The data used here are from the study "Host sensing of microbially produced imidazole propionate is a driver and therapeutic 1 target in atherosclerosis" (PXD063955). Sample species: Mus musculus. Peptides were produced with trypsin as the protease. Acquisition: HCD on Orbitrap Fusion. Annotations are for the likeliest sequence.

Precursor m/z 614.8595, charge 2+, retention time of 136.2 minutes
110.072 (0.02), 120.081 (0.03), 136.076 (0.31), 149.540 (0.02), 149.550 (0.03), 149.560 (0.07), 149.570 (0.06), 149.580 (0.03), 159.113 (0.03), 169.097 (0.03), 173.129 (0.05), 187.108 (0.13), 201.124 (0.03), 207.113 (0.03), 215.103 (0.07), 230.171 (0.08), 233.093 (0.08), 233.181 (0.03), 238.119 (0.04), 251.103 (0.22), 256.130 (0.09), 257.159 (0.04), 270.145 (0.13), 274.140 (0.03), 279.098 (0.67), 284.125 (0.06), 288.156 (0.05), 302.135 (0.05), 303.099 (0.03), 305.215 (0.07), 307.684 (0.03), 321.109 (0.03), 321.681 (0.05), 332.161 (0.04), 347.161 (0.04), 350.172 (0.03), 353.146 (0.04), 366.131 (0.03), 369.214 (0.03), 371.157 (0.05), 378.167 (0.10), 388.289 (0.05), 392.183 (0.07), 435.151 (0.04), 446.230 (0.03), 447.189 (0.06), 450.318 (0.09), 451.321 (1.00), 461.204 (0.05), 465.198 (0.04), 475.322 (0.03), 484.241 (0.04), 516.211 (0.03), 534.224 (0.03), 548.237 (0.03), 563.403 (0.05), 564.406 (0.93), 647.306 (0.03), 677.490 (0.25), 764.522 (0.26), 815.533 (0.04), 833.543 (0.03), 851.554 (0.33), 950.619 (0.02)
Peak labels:
451.321,y1
564.406,y2
279.098,b2
851.554,y5
136.076,immonium Y
764.522,y4
251.103,a2
187.108,internal VS
270.145,internal SVT-H2O
378.167,b3
215.103,internal DV
305.215,tag ion
447.189,b4-H2O
284.125,internal DVS-H2O
302.135,internal DVS
288.156,internal SVT
173.129,internal VT-CO
465.198,b4
833.543,y5-H2O
201.124,internal VT
350.172,a3
159.113,internal VS-CO
647.306,b6-H2O
169.097,internal VS-H2O
950.619,y6
Candidate: YDVSVTLK[TMTpro]
Certainty: 0.95
PTMs: a TMTpro tag on K8
Molecular formula: C50[13C]7H94N10[15N]2O17
Monoisotopic mass: 1227.7035 Da
Precursor error: +0.7 ppm
Share of listed intensity explained: 72%
Cleavages seen: 5 of 7
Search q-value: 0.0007
Protein's organism: Mus musculus
Neutral mass: 1227.704 Da
Stretches of unproven order: Y1-D2, V5-T6